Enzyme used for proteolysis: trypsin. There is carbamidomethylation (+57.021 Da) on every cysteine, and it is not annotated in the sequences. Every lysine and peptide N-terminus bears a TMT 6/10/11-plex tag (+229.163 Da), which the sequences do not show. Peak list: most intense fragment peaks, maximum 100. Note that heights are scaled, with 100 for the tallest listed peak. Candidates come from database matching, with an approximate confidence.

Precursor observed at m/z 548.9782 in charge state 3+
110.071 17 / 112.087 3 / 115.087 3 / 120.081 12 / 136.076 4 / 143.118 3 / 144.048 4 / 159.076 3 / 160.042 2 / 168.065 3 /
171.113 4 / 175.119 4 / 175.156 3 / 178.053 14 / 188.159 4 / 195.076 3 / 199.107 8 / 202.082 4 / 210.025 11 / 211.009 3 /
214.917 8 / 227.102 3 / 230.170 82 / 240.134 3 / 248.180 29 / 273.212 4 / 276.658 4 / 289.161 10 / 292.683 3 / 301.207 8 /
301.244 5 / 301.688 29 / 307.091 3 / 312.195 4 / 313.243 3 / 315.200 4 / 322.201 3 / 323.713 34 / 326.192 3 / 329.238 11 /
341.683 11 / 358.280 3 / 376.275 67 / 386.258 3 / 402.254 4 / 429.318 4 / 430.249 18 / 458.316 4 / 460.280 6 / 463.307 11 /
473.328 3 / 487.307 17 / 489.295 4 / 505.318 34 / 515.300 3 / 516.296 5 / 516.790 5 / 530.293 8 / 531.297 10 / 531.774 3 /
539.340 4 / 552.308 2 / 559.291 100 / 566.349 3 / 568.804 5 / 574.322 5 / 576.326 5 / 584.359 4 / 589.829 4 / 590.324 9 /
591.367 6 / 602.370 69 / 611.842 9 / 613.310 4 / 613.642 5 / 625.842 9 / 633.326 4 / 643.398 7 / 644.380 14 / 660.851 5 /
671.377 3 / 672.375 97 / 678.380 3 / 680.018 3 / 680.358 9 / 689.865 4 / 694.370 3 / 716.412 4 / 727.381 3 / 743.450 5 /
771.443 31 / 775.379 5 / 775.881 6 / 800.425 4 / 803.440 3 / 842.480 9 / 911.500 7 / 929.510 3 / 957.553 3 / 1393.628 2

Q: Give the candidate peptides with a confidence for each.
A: AEEIVASNPEK 0.99

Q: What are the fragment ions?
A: 143.118 is internal VA-CO | 159.076 is internal AS | 171.113 is internal VA | 199.107 is internal PE-CO | 202.082 is internal SN | 227.102 is internal PE | 230.170 is cleaved tag | 273.212 is a1 | 292.683 is y3-H2O++ | 301.207 is b1 | 301.688 is y3++ | 376.275 is y1 | 402.254 is a2 | 430.249 is b2 | 487.307 is y2-H2O | 505.318 is y2 | 531.297 is a3 | 559.291 is b3 | 584.359 is y3-H2O | 602.370 is y3 | 644.380 is a4 | 672.375 is b4 | 716.412 is y4 | 743.450 is a5 | 771.443 is b5 | 803.440 is y5 | 842.480 is b6 | 911.500 is b7-H2O | 929.510 is b7

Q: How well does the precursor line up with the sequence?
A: Calc. m/z 548.9785, error -0.5 ppm.